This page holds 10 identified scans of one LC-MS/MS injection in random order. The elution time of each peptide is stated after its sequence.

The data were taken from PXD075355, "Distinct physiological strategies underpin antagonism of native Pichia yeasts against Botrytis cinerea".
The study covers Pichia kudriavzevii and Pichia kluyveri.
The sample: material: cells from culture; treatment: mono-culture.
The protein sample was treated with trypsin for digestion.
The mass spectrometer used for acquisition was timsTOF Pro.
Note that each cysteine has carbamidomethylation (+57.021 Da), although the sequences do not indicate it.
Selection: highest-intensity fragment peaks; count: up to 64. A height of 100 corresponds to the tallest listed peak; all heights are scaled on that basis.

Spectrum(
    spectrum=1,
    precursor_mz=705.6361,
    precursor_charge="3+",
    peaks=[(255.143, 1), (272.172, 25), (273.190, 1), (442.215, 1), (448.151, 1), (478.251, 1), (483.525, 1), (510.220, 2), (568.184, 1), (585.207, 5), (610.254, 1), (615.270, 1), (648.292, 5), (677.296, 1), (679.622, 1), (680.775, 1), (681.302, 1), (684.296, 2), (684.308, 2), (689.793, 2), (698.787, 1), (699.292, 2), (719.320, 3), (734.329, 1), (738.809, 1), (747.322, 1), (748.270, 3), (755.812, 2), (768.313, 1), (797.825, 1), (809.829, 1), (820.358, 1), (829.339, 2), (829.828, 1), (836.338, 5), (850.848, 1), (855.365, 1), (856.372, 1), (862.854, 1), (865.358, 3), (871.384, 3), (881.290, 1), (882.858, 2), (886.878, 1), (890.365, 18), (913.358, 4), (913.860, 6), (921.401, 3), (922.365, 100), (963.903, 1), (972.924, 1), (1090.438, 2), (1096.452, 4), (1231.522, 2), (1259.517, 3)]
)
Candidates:
  GDTTTYDRGEYHNM[Oxidation]ADPR (very high, 99%)
Peaks accounted for: 255.143 -> y2-NH3 | 272.172 -> y2 | 448.151 -> NM[Oxidation]AD internal | 510.220 -> y8++ | 681.302 -> y11++ | 684.296 -> parent-CH4SO+++ | 689.793 -> b12-H2O++ | 698.787 -> b12++ | 699.292 -> b12++ iso1 | 719.320 -> y6 | 738.809 -> y12++ | 755.812 -> b13++ | 820.358 -> y13++ | 829.339 -> b14++ | 856.372 -> y7 | 913.358 -> b16-H2O++ | 913.860 -> b16-NH3++ | 921.401 -> y15++ | 922.365 -> b16++ | 1096.452 -> b10 | 1231.522 -> a11 | 1259.517 -> b11
tR = 9.0 min

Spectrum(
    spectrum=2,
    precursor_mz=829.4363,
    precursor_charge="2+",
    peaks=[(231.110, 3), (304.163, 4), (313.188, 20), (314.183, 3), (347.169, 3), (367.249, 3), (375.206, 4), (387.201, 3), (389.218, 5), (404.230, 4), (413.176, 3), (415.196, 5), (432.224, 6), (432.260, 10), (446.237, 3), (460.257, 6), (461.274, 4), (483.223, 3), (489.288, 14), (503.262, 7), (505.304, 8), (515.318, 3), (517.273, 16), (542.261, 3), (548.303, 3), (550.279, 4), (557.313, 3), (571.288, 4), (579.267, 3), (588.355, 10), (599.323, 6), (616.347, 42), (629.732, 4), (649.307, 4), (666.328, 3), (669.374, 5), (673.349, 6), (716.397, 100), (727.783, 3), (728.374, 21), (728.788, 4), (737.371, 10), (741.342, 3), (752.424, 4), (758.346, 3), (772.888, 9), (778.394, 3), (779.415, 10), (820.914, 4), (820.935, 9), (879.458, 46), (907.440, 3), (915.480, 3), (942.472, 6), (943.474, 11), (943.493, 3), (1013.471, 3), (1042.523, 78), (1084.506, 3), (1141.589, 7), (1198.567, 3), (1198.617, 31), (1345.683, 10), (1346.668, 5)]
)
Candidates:
  LAQFGVYYPASSVQK (very high, 99%)
Peaks accounted for: 313.188 -> b3 | 347.169 -> AQF internal | 432.224 -> QFGV internal | 432.260 -> a4 | 460.257 -> b4 | 461.274 -> y4 | 483.223 -> GVYY internal | 517.273 -> b5 | 548.303 -> y5 | 588.355 -> a6 | 599.323 -> b6-NH3 | 616.347 -> b6 | 673.349 -> y12++ | 716.397 -> y7 | 728.374 -> y13-H2O++ | 737.371 -> y13++ | 772.888 -> y14++ | 779.415 -> b7 | 820.914 -> parent-NH3++ | 879.458 -> y8 | 942.472 -> b8 | 1042.523 -> y9 | 1141.589 -> y10 | 1198.617 -> y11 | 1345.683 -> y12
tR = 20.5 min

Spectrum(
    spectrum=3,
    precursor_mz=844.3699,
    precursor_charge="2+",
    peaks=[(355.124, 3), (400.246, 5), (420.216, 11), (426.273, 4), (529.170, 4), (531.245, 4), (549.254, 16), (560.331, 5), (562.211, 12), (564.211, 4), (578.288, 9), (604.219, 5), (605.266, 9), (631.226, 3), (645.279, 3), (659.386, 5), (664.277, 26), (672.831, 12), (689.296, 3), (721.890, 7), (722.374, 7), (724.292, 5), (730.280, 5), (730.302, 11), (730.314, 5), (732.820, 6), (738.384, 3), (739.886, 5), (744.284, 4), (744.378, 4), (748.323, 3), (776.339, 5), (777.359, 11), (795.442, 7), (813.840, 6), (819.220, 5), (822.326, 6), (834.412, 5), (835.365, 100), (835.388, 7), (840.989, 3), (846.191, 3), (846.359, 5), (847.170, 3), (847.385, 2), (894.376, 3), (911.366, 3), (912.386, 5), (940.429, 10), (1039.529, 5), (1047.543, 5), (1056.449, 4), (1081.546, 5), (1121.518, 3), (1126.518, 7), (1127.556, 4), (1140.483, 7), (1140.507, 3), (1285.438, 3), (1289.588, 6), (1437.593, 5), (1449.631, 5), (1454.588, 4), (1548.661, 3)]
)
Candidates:
  HTCYSVYLDEADSK (very high, 99%)
Peaks accounted for: 420.216 -> y4 | 531.245 -> y5-H2O | 549.254 -> y5 | 562.211 -> b4 | 631.226 -> b5-H2O | 664.277 -> y6 | 730.302 -> b6-H2O | 748.323 -> b6 | 777.359 -> y7 | 835.365 -> parent-H2O++ | 911.366 -> b7 | 940.429 -> y8 | 1126.518 -> y10 | 1289.588 -> y11 | 1449.631 -> y12 | 1454.588 -> b12
tR = 17.0 min

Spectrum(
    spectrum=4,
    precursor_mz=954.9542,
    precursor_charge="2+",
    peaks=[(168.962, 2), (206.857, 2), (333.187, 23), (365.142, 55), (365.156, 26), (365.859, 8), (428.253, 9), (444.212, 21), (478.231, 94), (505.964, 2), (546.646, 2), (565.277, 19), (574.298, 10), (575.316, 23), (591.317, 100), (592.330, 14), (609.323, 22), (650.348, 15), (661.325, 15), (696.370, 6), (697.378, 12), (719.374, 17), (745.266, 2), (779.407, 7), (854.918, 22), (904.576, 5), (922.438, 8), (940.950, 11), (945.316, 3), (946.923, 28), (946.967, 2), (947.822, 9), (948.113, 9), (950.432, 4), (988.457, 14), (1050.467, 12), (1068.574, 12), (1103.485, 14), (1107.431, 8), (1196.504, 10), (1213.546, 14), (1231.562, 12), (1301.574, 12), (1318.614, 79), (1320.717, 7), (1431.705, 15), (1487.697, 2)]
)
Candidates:
  SNYLISQDEYSYISAR (very high, 99%)
Peaks accounted for: 333.187 -> y3 | 365.142 -> b3 | 428.253 -> y4-H2O | 444.212 -> ISQD internal | 478.231 -> b4 | 574.298 -> b5-NH3 | 591.317 -> b5 | 661.325 -> b6-NH3 | 696.370 -> y6 | 988.457 -> y8 | 1050.467 -> b9 | 1103.485 -> y9 | 1196.504 -> b10-NH3 | 1213.546 -> b10 | 1231.562 -> y10 | 1301.574 -> y11-NH3 | 1318.614 -> y11
tR = 20.7 min

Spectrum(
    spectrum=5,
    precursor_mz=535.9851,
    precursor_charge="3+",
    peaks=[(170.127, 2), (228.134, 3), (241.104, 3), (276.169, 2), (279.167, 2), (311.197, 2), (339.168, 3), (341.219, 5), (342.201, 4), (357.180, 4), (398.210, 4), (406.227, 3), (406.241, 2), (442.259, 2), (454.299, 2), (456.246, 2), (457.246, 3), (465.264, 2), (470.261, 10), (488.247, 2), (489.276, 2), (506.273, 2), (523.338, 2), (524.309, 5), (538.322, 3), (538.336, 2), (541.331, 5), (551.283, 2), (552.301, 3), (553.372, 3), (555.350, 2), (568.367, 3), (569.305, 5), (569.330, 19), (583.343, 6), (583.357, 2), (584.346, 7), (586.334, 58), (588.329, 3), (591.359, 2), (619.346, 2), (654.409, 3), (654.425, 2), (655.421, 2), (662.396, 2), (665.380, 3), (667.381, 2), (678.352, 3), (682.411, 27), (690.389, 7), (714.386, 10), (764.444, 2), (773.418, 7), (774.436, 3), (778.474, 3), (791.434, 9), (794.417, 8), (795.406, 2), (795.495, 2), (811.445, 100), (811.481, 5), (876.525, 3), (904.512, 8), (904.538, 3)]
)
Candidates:
  LVELNIIPQPLNSR (very high, 99%)
Peaks accounted for: 228.134 -> LN internal | 341.219 -> LNI internal | 342.201 -> b3 | 406.227 -> y7++ | 454.299 -> LNII internal | 456.246 -> VELN internal | 465.264 -> y12+++ | 470.261 -> ELNI internal | 489.276 -> y4 | 541.331 -> a5 | 552.301 -> b5-NH3 | 569.305 -> y5-NH3 | 569.330 -> b5 | 586.334 -> y5 | 665.380 -> b6-NH3 | 682.411 -> b6 | 714.386 -> y6 | 778.474 -> b7-NH3 | 794.417 -> y7-NH3 | 795.495 -> b7 | 811.445 -> y7
tR = 25.5 min

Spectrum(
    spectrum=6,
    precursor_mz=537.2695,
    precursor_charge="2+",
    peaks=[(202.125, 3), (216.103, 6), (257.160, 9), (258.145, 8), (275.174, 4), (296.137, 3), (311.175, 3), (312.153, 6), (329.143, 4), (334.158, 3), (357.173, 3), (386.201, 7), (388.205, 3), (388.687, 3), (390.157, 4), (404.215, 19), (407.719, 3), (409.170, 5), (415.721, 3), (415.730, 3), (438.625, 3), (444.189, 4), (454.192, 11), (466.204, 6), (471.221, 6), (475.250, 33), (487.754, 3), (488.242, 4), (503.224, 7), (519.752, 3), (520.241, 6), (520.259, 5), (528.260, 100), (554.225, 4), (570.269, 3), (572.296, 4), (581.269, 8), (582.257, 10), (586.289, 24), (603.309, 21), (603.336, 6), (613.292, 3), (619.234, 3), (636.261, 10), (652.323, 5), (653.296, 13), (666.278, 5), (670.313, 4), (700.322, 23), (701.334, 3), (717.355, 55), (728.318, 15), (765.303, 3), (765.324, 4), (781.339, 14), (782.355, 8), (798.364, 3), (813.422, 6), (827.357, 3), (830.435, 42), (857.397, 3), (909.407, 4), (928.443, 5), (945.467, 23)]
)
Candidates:
  QDINQAEQK (very high, 99%)
Peaks accounted for: 257.160 -> y2-H2O | 258.145 -> y2-NH3 | 275.174 -> y2 | 329.143 -> QAE internal | 357.173 -> b3 | 386.201 -> y3-H2O | 404.215 -> y3 | 415.721 -> y7++ | 454.192 -> b4-NH3 | 471.221 -> b4 | 475.250 -> y4 | 528.260 -> parent-H2O++ | 581.269 -> b5-H2O | 582.257 -> b5-NH3 | 586.289 -> y5-NH3 | 603.309 -> y5 | 653.296 -> b6-NH3 | 670.313 -> b6 | 700.322 -> y6-NH3 | 717.355 -> y6 | 781.339 -> b7-H2O | 813.422 -> y7-NH3 | 830.435 -> y7 | 909.407 -> b8-H2O | 928.443 -> y8-NH3 | 945.467 -> y8
tR = 6.6 min

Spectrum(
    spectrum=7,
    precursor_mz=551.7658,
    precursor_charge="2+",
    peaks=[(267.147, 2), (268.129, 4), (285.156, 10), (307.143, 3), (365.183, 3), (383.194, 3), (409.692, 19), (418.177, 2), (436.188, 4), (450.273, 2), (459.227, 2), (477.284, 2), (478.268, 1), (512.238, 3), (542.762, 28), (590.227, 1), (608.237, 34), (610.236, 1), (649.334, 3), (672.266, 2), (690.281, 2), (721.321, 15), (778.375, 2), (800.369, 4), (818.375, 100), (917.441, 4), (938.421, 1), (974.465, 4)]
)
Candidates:
  QGVPIGDECK (very high, 99%)
Peaks accounted for: 267.147 -> b3-H2O | 268.129 -> b3-NH3 | 285.156 -> b3 | 307.143 -> y2 | 365.183 -> b4-NH3 | 383.194 -> PIGD internal | 409.692 -> y7++ | 418.177 -> y3-H2O | 436.188 -> y3 | 459.227 -> y8++ | 477.284 -> b5-H2O | 478.268 -> b5-NH3 | 512.238 -> PIGDE internal | 542.762 -> parent-H2O++ | 590.227 -> y5-H2O | 608.237 -> y5 | 649.334 -> b7-H2O | 672.266 -> PIGDEC internal | 721.321 -> y6 | 778.375 -> b8-H2O | 800.369 -> y7-H2O | 818.375 -> y7 | 917.441 -> y8 | 974.465 -> y9
tR = 11.8 min

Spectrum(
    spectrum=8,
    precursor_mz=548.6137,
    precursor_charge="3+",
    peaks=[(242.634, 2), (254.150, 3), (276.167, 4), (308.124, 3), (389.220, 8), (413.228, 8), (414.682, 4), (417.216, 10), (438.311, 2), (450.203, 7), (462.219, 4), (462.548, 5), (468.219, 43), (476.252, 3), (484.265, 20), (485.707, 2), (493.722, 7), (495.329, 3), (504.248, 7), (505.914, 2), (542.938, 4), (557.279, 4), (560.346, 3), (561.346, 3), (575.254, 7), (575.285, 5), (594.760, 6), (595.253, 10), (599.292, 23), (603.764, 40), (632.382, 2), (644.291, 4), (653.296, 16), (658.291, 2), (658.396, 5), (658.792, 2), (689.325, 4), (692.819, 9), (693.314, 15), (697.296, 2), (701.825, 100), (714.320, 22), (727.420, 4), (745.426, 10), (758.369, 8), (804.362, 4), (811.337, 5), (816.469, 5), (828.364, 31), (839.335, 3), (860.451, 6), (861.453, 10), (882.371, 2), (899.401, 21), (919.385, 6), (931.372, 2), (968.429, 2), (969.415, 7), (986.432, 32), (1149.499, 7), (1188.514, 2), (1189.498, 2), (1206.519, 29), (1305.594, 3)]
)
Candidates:
  KIPVGYSANDDAHTR (very high, 99%)
Peaks accounted for: 242.634 -> y4++ | 254.150 -> PVG internal | 276.167 -> y2 | 308.124 -> GYS internal | 413.228 -> y3 | 414.682 -> y7++ | 417.216 -> PVGY internal | 438.311 -> b4 | 450.203 -> y8++ | 468.219 -> y13+++ | 484.265 -> y4 | 493.722 -> y9++ | 495.329 -> b5 | 504.248 -> PVGYS internal | 505.914 -> y14+++ | 542.938 -> parent-NH3+++ | 575.254 -> y10++ | 575.285 -> PVGYSA internal | 594.760 -> y11-H2O++ | 595.253 -> y11-NH3++ | 599.292 -> y5 | 603.764 -> y11++ | 644.291 -> y12-H2O++ | 653.296 -> y12++ | 658.396 -> b6 | 692.819 -> y13-H2O++ | 693.314 -> y13-NH3++ | 697.296 -> y6-NH3 | 701.825 -> y13++ | 714.320 -> y6 | 727.420 -> b7-H2O | 745.426 -> b7 | 758.369 -> y14++ | 811.337 -> y7-NH3 | 816.469 -> b8 | 828.364 -> y7 | 882.371 -> y8-NH3 | 899.401 -> y8 | 968.429 -> y9-H2O | 969.415 -> y9-NH3 | 986.432 -> y9 | 1149.499 -> y10 | 1188.514 -> y11-H2O | 1189.498 -> y11-NH3 | 1206.519 -> y11 | 1305.594 -> y12
tR = 10.9 min

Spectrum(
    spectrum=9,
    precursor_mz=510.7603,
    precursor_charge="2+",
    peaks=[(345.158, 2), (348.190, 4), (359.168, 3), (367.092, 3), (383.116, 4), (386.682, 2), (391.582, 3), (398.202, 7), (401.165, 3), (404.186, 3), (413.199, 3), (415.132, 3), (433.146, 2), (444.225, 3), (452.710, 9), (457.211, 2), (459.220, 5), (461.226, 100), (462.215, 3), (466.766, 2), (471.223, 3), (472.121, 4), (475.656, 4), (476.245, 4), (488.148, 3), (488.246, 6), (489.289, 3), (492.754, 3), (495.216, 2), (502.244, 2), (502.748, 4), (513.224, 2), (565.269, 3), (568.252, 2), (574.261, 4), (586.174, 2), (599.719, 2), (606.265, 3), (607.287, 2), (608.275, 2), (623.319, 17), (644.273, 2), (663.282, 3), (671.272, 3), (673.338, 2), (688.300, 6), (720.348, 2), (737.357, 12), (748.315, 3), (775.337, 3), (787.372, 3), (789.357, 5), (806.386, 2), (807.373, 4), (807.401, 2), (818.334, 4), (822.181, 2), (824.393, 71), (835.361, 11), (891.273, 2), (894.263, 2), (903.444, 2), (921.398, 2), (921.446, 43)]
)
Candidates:
  VPSNFQNSK (very high, 99%)
Peaks accounted for: 348.190 -> y3 | 398.202 -> b4 | 404.186 -> y7-NH3++ | 452.710 -> y8-NH3++ | 459.220 -> y4-NH3 | 461.226 -> y8++ | 476.245 -> y4 | 502.244 -> parent-NH3++ | 574.261 -> PSNFQ internal | 623.319 -> y5 | 673.338 -> b6 | 737.357 -> y6 | 787.372 -> b7 | 806.386 -> y7-H2O | 807.373 -> y7-NH3 | 824.393 -> y7 | 903.444 -> y8-H2O | 921.446 -> y8
tR = 9.2 min

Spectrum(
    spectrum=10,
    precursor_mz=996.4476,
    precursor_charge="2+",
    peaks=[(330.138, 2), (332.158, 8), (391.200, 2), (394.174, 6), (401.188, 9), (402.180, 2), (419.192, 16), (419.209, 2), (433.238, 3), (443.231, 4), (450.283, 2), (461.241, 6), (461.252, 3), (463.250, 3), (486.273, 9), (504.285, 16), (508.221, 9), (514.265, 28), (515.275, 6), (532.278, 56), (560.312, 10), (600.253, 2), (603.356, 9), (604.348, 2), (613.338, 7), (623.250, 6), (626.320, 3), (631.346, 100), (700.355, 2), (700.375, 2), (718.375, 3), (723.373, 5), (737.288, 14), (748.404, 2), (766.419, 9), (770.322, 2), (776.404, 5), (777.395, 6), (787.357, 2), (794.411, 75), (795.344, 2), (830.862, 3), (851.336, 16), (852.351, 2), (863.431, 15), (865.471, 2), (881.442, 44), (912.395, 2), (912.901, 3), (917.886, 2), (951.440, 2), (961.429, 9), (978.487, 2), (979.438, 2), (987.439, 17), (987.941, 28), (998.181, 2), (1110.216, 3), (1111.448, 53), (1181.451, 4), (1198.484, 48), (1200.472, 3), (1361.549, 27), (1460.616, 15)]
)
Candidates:
  APYSIVYSPYNNDNSCK (very high, 99%)
Peaks accounted for: 332.158 -> b3 | 391.200 -> a4 | 394.174 -> y3 | 401.188 -> b4-H2O | 419.192 -> b4 | 461.241 -> PYSI internal | 504.285 -> a5 | 508.221 -> y4 | 514.265 -> b5-H2O | 532.278 -> b5 | 560.312 -> PYSIV internal | 613.338 -> b6-H2O | 623.250 -> y5 | 631.346 -> b6 | 723.373 -> PYSIVY internal | 737.288 -> y6 | 766.419 -> a7 | 776.404 -> b7-H2O | 787.357 -> y13++ | 794.411 -> b7 | 830.862 -> y14++ | 851.336 -> y7 | 863.431 -> b8-H2O | 881.442 -> b8 | 912.395 -> y15++ | 912.901 -> y15++ iso1 | 978.487 -> b9 | 987.439 -> parent-H2O++ | 987.941 -> parent-NH3++ | 1111.448 -> y9 | 1181.451 -> y10-NH3 | 1198.484 -> y10 | 1361.549 -> y11 | 1460.616 -> y12
tR = 18.6 min